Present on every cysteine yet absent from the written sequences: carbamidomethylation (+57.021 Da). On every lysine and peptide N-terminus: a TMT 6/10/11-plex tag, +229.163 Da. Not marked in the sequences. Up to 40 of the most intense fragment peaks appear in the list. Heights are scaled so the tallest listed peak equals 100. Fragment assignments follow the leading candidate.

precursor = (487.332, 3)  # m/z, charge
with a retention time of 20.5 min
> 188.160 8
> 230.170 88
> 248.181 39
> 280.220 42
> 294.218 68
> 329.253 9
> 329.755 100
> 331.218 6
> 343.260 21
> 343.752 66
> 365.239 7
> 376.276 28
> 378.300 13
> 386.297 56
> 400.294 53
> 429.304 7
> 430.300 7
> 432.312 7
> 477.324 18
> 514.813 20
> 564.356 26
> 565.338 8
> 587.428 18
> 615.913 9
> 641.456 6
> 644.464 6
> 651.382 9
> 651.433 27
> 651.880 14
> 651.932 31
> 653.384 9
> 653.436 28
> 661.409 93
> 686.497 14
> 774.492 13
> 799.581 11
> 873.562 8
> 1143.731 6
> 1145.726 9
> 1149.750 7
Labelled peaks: 376.276 is y1+ +K, 477.324 is y2+ +T, 564.356 is y3+ +S, 661.409 is y4+ +P, 774.492 is y5+ +L, 873.562 is y6+ +V, 587.428 is b1+ +K, 294.218 is b1++, 686.497 is b2+ +V, 343.752 is b2++, 799.581 is b3+ +L, 400.294 is b3++, 230.170 is cleaved tag
Candidates:
#1 KVLPSTK (confidence 98%)
Mods: only the fixed ones | Share of listed intensity explained: 50% | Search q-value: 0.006 | Protein match: Alsin (Als2, P0C5Y8) | Protein positions: 1536-1542 | Protein's organism: Rattus norvegicus | Precursor neutral mass: 1458.974 Da | Residues the ladder does not order: none

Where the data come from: Organism: Rattus norvegicus. Sample conditions: material: whole brain. enzyme=trypsin. MS/MS on Orbitrap Fusion, fragmentation by HCD.